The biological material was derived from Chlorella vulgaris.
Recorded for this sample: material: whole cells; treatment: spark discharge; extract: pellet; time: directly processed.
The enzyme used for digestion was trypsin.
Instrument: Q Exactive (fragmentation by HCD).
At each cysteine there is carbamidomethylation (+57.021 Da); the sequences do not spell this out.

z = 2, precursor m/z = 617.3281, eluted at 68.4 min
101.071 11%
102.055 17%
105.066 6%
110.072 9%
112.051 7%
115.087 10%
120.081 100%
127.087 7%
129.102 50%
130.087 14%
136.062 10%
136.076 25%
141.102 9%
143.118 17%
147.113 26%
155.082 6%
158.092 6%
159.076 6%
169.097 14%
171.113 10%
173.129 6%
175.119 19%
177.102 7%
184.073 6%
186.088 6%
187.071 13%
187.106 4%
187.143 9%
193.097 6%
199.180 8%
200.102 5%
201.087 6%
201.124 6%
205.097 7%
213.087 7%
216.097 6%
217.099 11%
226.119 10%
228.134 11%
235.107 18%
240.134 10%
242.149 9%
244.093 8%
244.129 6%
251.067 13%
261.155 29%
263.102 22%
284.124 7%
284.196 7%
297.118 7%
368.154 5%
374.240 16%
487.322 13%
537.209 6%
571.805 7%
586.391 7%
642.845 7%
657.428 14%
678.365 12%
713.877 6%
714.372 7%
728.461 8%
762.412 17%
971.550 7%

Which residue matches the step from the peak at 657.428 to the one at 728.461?
The step is 71.033; alanine (A) has residue mass 71.037 and matches it.

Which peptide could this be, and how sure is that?
FDENAAVIINK
Estimated confidence: very high, 99%

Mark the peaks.
102.055 imm(E) | 120.081 imm(F) | 129.102 y1-H2O | 130.087 y1-NH3 | 147.113 y1 | 235.107 a2 | 242.149 int(AAV) | 244.129 y2-NH3 | 261.155 y2 | 263.102 b2 | 284.196 int(AVI) | 374.240 y3 | 487.322 y4 | 586.391 y5 | 657.428 y6 | 728.461 y7 | 971.550 y9

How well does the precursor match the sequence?
The theoretical m/z is 617.3273, which gives an error of +1.3 ppm.

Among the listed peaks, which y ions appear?
y1, y2, y3, y4, y5, y6, y7 and y9.

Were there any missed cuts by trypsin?
Missed cleavages: none.

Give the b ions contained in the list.
b2.